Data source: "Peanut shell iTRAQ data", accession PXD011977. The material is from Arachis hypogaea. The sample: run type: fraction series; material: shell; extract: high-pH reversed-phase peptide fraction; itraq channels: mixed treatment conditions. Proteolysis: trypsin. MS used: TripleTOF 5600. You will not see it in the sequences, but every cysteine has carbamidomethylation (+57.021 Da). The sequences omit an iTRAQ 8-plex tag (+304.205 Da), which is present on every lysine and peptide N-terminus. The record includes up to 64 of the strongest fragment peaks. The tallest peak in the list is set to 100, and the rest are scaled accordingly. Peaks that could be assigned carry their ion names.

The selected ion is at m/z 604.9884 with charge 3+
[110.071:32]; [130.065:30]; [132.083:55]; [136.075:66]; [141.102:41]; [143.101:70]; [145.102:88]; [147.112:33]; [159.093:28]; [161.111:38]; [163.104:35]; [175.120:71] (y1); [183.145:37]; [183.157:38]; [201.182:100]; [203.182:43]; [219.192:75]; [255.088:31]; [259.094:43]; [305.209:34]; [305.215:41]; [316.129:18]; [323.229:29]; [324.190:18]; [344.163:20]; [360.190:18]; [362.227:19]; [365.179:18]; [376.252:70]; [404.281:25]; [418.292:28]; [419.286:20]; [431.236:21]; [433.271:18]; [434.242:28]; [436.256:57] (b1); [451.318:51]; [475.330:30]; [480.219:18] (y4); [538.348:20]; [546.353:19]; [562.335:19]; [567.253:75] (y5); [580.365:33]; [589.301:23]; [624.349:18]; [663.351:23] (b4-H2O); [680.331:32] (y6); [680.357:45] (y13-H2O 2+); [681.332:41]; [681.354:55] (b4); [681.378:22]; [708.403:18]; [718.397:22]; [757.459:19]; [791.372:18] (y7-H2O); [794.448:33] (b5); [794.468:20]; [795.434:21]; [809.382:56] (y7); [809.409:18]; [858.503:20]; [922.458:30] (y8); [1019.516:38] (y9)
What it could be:
#1 MSTGLPIEISSSMR (99%)
Modified residues: only the fixed ones | Molecular formula: C69[13C]7H133N20[15N]O25S2 | Calculated mass: 1811.9428 Da | Intensity explained: 24% | Cleavages seen: 9 of 13 | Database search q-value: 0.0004 | Taxon: Arachis hypogaea | Residues the ladder does not order: S2-G4, S11-M13